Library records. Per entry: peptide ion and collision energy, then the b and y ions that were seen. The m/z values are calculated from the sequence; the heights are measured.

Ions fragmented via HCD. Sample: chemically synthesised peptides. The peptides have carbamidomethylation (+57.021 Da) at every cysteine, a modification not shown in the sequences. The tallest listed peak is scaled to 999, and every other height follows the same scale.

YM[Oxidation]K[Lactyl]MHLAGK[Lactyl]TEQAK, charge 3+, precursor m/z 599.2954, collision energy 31
147.1128	999 "y_1"
218.1499	180 "y_2"
311.1060	70 "b_2"
346.2085	54 "y_3"
390.1644	232 "b_5++"
446.7064	84 "b_6++"
452.7404	108 "y_8++"
475.2511	201 "y_4"
482.2250	180 "b_7++"
510.7357	13 "b_8++"
511.2221	262 "b_3"
576.2988	313 "y_5"
577.8118	99 "y_10++"
642.2626	23 "b_4"
743.3901	260 "y_12++"
776.4149	123 "y_6"
779.3215	133 "b_5"
816.9078	201 "y_13++"
825.3867	210 "b_13++"
833.4363	409 "y_7"
892.4056	25 "b_6"
904.4734	595 "y_8"
963.4427	6 "b_7"
1017.5575	118 "y_9"
1020.4641	20 "b_8"
1154.6165	22 "y_10"
1220.5802	23 "b_9"
1285.6569	36 "y_11"

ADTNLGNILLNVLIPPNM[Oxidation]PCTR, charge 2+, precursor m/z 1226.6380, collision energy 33
175.1190	367 "y_1"
276.1666	107 "y_2"
402.1619	183 "b_4"
515.2460	574 "b_5"
572.2675	189 "b_6"
686.3104	483 "b_7"
799.3945	999 "b_8"
912.4785	578 "b_9"
1025.5626	400 "b_10"
1139.6055	244 "b_11"
1238.6740	652 "b_12"

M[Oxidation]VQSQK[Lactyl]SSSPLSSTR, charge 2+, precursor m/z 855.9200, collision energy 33
175.1190	92 "y_1"
247.1111	234 "b_2"
276.1666	77 "y_2"
363.1987	145 "y_3"
375.1697	387 "b_3"
450.2307	193 "y_4"
462.2017	59 "b_4"
563.3148	22 "y_5"
590.2603	36 "b_5"
625.3228	18 "y_11++"
660.3675	494 "y_6"
747.3995	275 "y_7"
790.3763	53 "b_6"
834.4316	387 "y_8"
921.4636	999 "y_9"
1121.5797	595 "y_10"
1249.6383	298 "y_11"
1336.6703	792 "y_12"
1464.7289	234 "y_13"

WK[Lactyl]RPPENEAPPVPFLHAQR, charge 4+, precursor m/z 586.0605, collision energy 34
175.1190	158 "y_1"
256.1404	82 "y_4++"
272.1555	17 "b_3++"
303.1775	49 "y_2"
312.6824	46 "y_5++"
370.5173	21 "b_8+++"
374.2146	158 "y_3"
386.2166	44 "y_6++"
387.8891	157 "y_10+++"
434.7430	551 "y_7++"
484.2773	31 "y_8++"
490.7511	80 "b_7++"
511.2736	276 "y_4"
532.8036	73 "y_9++"
543.3038	63 "b_3"
555.2723	349 "b_8++"
581.3300	631 "y_10++"
590.7909	611 "b_9++"
624.3576	250 "y_5"
639.3173	142 "b_10++"
687.8437	57 "b_11++"
737.3779	69 "b_12++"
771.4260	173 "y_6"
851.4390	56 "y_15++"
866.4519	63 "b_6"
868.4788	999 "y_7"
967.5472	58 "y_8"
980.4948	71 "b_7"
1064.6000	145 "y_9"
1109.5375	139 "b_8"
1180.5746	244 "b_9"

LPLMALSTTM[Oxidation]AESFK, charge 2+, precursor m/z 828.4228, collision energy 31
147.1128	167 "y_1"
211.1441	999 "b_2"
294.1812	117 "y_2"
324.2282	301 "b_3"
381.2133	181 "y_3"
455.2686	446 "b_4"
510.2558	29 "y_4"
526.3058	161 "b_5"
565.7736	7 "y_10++"
581.2930	58 "y_5"
723.3544	10 "y_13++"
771.8807	49 "y_14++"
827.4695	2 "b_8"
930.4237	122 "y_8"
1017.4557	148 "y_9"
1130.5398	85 "y_10"
1146.5897	4 "b_11"
1201.5769	75 "y_11"
1332.6174	23 "y_12"
1445.7014	35 "y_13"
1509.7328	17 "b_14"

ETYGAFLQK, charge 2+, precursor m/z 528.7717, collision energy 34
147.1128	811 "y_1"
231.0975	131 "b_2"
268.1656	86 "y_4++"
275.1714	342 "y_2"
332.1949	73 "y_6++"
388.2554	328 "y_3"
535.3239	458 "y_4"
606.3610	298 "y_5"
663.3824	999 "y_6"
826.4457	485 "y_7"
927.4935	52 "y_8"

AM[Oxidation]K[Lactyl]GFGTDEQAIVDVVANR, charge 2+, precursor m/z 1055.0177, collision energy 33
175.1190	404 "y_1"
219.0798	200 "b_2"
289.1619	290 "y_2"
360.1990	565 "y_3"
419.1959	275 "b_3"
459.2674	590 "y_4"
476.2173	133 "b_4"
558.3358	771 "y_5"
623.2858	100 "b_5"
673.3628	435 "y_6"
772.4312	555 "y_7"
885.5153	376 "y_8"
956.5524	667 "y_9"
1084.6110	301 "y_10"
1213.6536	483 "y_11"
1328.6804	420 "y_12"
1429.7281	246 "y_13"
1486.7496	999 "y_14"
1633.8180	263 "y_15"
1690.8395	449 "y_16"
1890.9556	146 "y_17"

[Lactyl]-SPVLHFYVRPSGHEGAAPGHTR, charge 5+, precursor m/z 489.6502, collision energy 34
160.0604	115 "b_1"
175.1190	399 "y_1"
207.1164	85 "y_3++"
257.1132	98 "b_2"
276.1666	83 "y_2"
284.1535	654 "y_5++"
319.6721	94 "y_6++"
356.1816	39 "b_3"
413.2256	87 "y_3"
470.2470	260 "y_4"
477.2396	64 "y_14+++"
508.2660	64 "b_8++"
567.2997	999 "y_5"
613.6397	93 "y_17+++"
637.3052	80 "y_13++"
638.3369	115 "y_6"
659.3260	112 "y_18+++"
766.3954	180 "y_8"
846.4217	58 "y_16++"
895.4380	50 "y_9"
916.4564	43 "b_7"
919.9559	126 "y_17++"
1273.6033	38 "y_13"